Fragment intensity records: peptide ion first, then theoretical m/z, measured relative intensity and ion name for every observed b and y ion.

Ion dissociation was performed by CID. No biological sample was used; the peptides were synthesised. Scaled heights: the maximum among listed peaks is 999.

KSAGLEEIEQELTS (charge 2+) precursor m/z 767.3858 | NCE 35
216.134 1 b2
287.171 3 b3
320.182 16 y3
344.193 10 b4
449.224 21 y4
457.277 64 b5
479.248 1 b9 2+
543.277 8 b10 2+
577.283 61 y5
586.320 80 b6
607.799 214 b11 2+
664.341 446 b12 2+
706.325 512 y6
714.864 999 b13 2+
715.362 999 b7
819.409 33 y7
828.446 212 b8
948.452 32 y8
957.489 136 b9
1077.495 36 y9
1085.547 108 b10
1190.579 5 y10
1214.590 158 b11
1247.600 10 y11
1318.637 14 y12
1327.674 282 b12
1405.669 2 y13
1428.722 1 b13

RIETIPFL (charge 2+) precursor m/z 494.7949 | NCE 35
270.192 1 b2
279.170 6 y2
307.187 1 b5 2+
355.713 58 b6 2+
376.223 923 y3
399.235 6 b3
429.248 80 b7 2+
489.307 3 y4
500.283 2 b4
590.355 4 y5
613.367 999 b5
710.420 4 b6
719.397 1 y6
857.488 100 b7

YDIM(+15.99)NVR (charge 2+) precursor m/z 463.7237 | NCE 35
175.119 107 y1
268.136 1 y4 2+
274.187 51 y2
279.098 408 b2
324.679 502 y5 2+
382.192 31 y6 2+
388.230 284 y3
392.182 90 b3
535.266 549 y4
539.217 109 b4
648.350 999 y5
653.260 29 b5
752.328 83 b6
763.377 260 y6

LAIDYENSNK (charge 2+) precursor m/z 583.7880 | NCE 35
185.128 213 b2
261.156 33 y2
296.140 1 y5 2+
298.213 126 b3
348.188 82 y3
377.672 11 y6 2+
413.239 219 b4
435.185 12 y7 2+
462.231 196 y4
491.727 945 y8 2+
527.246 56 y9 2+
576.303 105 b5
591.273 180 y5
705.345 119 b6
754.337 512 y6
819.388 47 b7
869.364 999 y7
906.420 27 b8
982.448 988 y8
1020.463 24 b9
1053.485 102 y9

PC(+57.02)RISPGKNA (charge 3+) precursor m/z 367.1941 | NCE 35
195.111 3 y4 2+
204.098 37 y2
207.600 55 b3 2+
243.637 187 y5 2+
258.091 27 b2
264.142 38 b4 2+
287.153 33 y6 2+
307.658 422 b5 2+
332.193 296 y3
343.695 999 y7 2+
356.184 135 b6 2+
384.695 35 b7 2+
389.214 54 y4
414.192 32 b3
421.746 45 y8 2+
448.742 523 b8 2+
486.267 290 y5
501.761 394 y9 2+
505.764 84 b9 2+
527.276 11 b4
573.299 62 y6
614.308 75 b5
768.382 24 b7

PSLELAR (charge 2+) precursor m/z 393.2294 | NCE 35
175.119 52 y1
185.092 318 b2
246.156 85 y2
298.176 58 b3
301.187 16 y5 2+
359.240 253 y3
427.219 119 b4
488.283 499 y4
540.303 43 b5
601.367 999 y5
611.340 23 b6
688.399 709 y6

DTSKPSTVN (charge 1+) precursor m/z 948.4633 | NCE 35
304.114 8 b3
333.177 12 y3
420.209 10 y4
432.209 30 b4
517.262 627 y5
529.262 46 b5
616.294 43 b6
645.357 108 y6
717.341 108 b7
732.389 130 y7
816.410 999 b8
833.436 380 y8

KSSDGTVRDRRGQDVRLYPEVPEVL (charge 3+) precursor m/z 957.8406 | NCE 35
288.635 1 b6 2+
303.166 1 b3
338.169 1 b7 2+
360.213 1 y3
416.220 2 b8 2+
418.193 29 b4
457.266 26 y4
475.215 2 b5
556.334 19 y5
576.262 1 b6
629.834 4 b11 2+
657.377 4 y11 2+
658.345 4 b12 2+
675.331 2 b7
685.377 5 y6
722.374 24 b13 2+
778.920 5 y13 2+
779.888 84 b14 2+
782.429 22 y7
807.430 76 y14 2+
829.422 37 b15 2+
831.432 21 b8
885.481 24 y15 2+
945.493 6 y8
946.459 999 b9
963.531 25 y16 2+
964.014 25 b17 2+
1021.045 13 y17 2+
1045.546 6 b18 2+
1058.577 5 y9
1102.560 2 b10
1148.630 3 y19 2+
1158.594 17 b20 2+
1199.153 13 y20 2+
1208.128 8 b21 2+
1214.678 7 y10
1227.664 36 y21 2+
1256.654 1 b22 2+
1258.661 2 b11
1313.746 195 y11
1315.682 25 b12
1321.176 2 b23 2+
1328.694 4 y23 2+
1370.710 5 b24 2+
1372.210 3 y24 2+
1428.773 13 y12
1443.741 3 b13
1556.832 2 y13
1558.768 1 b14
1613.853 9 y14
1657.836 1 b15
1769.954 1 y15
1926.056 1 y16

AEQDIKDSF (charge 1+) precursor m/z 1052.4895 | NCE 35
329.146 26 b3
368.145 8 y3
444.173 274 b4
496.240 699 y4
557.257 519 b5
609.324 393 y5
685.352 54 b6
724.351 168 y6
800.378 999 b7
852.410 187 y7
887.411 923 b8
981.452 22 y8

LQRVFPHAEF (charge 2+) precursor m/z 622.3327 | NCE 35
242.150 10 b2
295.129 21 y2
366.166 21 y3
371.224 16 b6 2+
374.177 13 y6 2+
398.251 48 b3
423.711 16 y7 2+
439.753 240 b7 2+
475.272 491 b8 2+
497.319 48 b4
501.761 14 y8 2+
503.225 38 y4
539.793 999 b9 2+
600.278 286 y5
644.388 284 b5
741.441 33 b6
747.346 27 y6
846.414 19 y7
878.500 117 b7
949.537 92 b8
1002.516 20 y8
1078.579 19 b9
1130.574 1 y9

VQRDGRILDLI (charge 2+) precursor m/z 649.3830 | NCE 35
228.134 6 b2
245.186 18 y2
356.696 32 b6 2+
360.213 1 y3
384.235 16 b3
400.255 3 y7 2+
413.238 10 b7 2+
469.780 45 b8 2+
473.297 3 y4
499.262 140 b4
527.294 999 b9 2+
535.819 51 y9 2+
556.284 10 b5
583.836 212 b10 2+
586.381 11 y5
599.849 13 y10 2+
712.385 20 b6
742.482 3 y6
799.504 130 y7
825.469 1 b7
914.531 31 y8
938.553 4 b8
1053.580 64 b9
1070.632 5 y9
1166.664 16 b10
1198.690 1 y10

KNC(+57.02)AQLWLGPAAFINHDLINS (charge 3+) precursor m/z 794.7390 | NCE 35
243.145 32 b2
301.639 15 b5 2+
333.177 587 y3
358.181 42 b6 2+
403.176 133 b3
446.261 23 y4
451.221 75 b7 2+
463.241 80 y8 2+
474.213 67 b4
507.763 257 b8 2+
536.274 221 b9 2+
536.775 221 y9 2+
561.288 56 y5
572.293 136 y10 2+
584.800 85 b10 2+
602.271 222 b5
607.812 60 y11 2+
620.319 285 b11 2+
655.837 921 b12 2+
656.338 921 y12 2+
698.347 215 y6
715.356 337 b6
729.372 816 b13 2+
741.391 448 y14 2+
785.914 999 b14 2+
812.390 199 y7
834.431 217 y15 2+
842.935 152 b15 2+
890.973 139 y16 2+
901.435 209 b7
911.464 388 b16 2+
925.474 284 y8
955.002 69 y17 2+
968.978 394 b17 2+
990.521 68 y18 2+
1014.519 353 b8
1070.536 162 y19 2+
1071.540 487 b9
1072.542 454 y9
1127.557 108 y20 2+
1139.083 178 b20 2+
1143.579 114 y10
1168.593 29 b10
1214.616 35 y11
1239.630 53 b11
1310.667 43 b12
1311.669 150 y12
1368.691 82 y13
1481.775 13 y14

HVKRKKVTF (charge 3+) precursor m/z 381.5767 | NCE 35
166.086 332 y1
237.135 171 b2
247.652 6 y4 2+
261.169 43 b4 2+
267.134 91 y2
311.700 27 y5 2+
325.216 33 b5 2+
365.230 16 b3
366.202 532 y3
389.264 76 b6 2+
438.798 254 b7 2+
453.798 215 y7 2+
489.322 999 b8 2+
494.297 62 y4
503.332 308 y8 2+
521.331 12 b4
622.392 36 y5
649.426 13 b5
777.521 6 b6
778.493 4 y6

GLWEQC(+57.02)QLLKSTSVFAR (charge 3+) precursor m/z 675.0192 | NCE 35
197.116 1 y3 2+
246.156 43 y2
290.166 1 y5 2+
340.690 8 y6 2+
357.192 96 b3
384.206 4 y7 2+
393.224 219 y3
448.253 330 y8 2+
486.235 98 b4
492.293 287 y4
504.795 152 y9 2+
561.338 98 y10 2+
579.325 778 y5
614.293 90 b5
625.367 52 y11 2+
628.826 72 b10 2+
680.373 69 y6
705.382 480 y12 2+
722.866 148 b12 2+
766.382 124 b13 2+
767.405 371 y7
769.411 619 y13 2+
774.324 40 b6
815.917 137 b14 2+
833.933 999 y14 2+
889.451 87 b15 2+
895.500 14 y8
902.383 45 b7
924.969 52 b16 2+
926.972 782 y15 2+
983.514 3 y16 2+
1008.584 1 y9
1015.467 68 b8
1121.668 1 y10
1128.551 271 b9
1249.726 1 y11
1256.646 8 b10
1343.678 4 b11
1409.757 1 y12
1444.725 1 b12
1531.757 1 b13